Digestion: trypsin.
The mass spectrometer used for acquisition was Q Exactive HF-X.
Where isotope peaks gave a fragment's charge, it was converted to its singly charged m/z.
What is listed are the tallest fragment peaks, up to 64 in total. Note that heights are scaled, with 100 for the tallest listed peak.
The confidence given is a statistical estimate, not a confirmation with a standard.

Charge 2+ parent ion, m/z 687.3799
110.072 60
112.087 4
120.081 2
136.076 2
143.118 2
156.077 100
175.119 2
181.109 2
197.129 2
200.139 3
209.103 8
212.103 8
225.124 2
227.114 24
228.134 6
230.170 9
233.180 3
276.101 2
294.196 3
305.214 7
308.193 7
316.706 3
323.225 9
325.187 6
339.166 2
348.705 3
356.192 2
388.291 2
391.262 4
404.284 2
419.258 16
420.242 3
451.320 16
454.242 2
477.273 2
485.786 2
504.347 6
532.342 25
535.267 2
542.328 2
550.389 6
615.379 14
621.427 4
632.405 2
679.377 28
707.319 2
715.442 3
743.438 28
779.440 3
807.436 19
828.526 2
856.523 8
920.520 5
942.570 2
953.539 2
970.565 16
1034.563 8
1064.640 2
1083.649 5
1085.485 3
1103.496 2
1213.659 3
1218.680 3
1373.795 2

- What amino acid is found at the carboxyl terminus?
  Histidine, i.e. H.

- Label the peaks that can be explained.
  156.077 y1 +H, 227.114 y2 +A, 454.242 y4 +NL, 419.258 b1 +[TMTpro]-N, 532.342 b2 +L, 679.377 b3 +M[Oxidation], 807.436 b4 +Q, 920.520 b5 +L, 1034.563 b6 +N, 1218.680 b8 +LA, 209.103 y2-H2O, 615.379 b3-CH4SO, 743.438 b4-CH4SO, 856.523 b5-CH4SO, 970.565 b6-CH4SO, 1083.649 b7-CH4SO, 391.262 a1, 504.347 a2, 779.440 a4, 200.139 internal-LN-CO, 228.134 internal-LN, 276.101 internal-M[Oxidation]Q, 356.192 internal-QLN, 110.072 immonium H, 305.214 whole tag

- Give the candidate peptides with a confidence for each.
  1. [TMTpro]-NLM[Oxidation]QLNLAH, probability 99%

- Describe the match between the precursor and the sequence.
  Theory gives m/z 687.3802; the error is then -0.4 ppm.

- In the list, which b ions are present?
  b1, b2, b3, b4, b5, b6 and b8.